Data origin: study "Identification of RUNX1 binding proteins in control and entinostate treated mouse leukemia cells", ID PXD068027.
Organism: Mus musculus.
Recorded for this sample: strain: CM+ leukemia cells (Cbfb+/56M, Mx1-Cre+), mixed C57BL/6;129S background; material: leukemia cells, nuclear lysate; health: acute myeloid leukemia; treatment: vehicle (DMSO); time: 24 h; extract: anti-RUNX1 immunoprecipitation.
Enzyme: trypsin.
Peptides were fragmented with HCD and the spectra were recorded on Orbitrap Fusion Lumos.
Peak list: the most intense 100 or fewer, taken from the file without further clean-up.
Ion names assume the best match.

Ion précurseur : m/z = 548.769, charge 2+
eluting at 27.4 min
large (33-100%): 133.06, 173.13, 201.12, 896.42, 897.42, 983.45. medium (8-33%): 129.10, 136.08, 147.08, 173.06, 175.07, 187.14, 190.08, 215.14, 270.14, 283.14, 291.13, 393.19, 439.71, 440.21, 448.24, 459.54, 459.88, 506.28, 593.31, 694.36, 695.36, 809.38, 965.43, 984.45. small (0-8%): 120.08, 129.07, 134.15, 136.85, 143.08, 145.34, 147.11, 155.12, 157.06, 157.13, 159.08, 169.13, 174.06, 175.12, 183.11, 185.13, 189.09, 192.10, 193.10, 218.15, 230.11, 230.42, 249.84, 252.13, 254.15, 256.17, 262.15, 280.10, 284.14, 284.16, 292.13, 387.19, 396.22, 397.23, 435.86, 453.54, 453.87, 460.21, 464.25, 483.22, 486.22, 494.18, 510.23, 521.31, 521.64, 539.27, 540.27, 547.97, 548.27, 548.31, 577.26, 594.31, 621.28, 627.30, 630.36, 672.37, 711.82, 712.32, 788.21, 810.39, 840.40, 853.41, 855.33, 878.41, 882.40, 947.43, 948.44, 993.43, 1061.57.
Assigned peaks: 175.12 -> y1 +R, 262.15 -> y2 +S, 393.19 -> y3 +M, 506.28 -> y4 +L, 593.31 -> y5 +S, 694.36 -> y6 +T, 809.38 -> y7 +D, 896.42 -> y8 +S, 983.45 -> y9 +S, 201.12 -> b2 +LS, 878.41 -> y8-H2O, 439.71 -> y8-H2O(2+), 965.43 -> y9-H2O, 483.22 -> y9-H2O(2+), 183.11 -> b2-H2O, 270.14 -> b3-H2O, 486.22 -> b5-H2O, 173.13 -> a2, 147.08 -> internal SS-CO, 157.06 -> internal SS-H2O, 175.07 -> internal SS, 189.09 -> internal TS, 440.21 -> y8-H2O(2+) iso1, 594.31 -> y5 iso1, 695.36 -> y6 iso1, 810.39 -> y7 iso1, 897.42 -> y8 iso1, 984.45 -> y9 iso1
Peptide candidates:
#1 LSSDTSLMSR (0.99)
Monoisotopic mass: 1095.5230 Da | Explained intensity: 57% | Cleavages seen: 9 of 9 | From protein: Antigen peptide transporter 2 (Tap2, P36371) | Precursor neutral mass: 1095.523 Da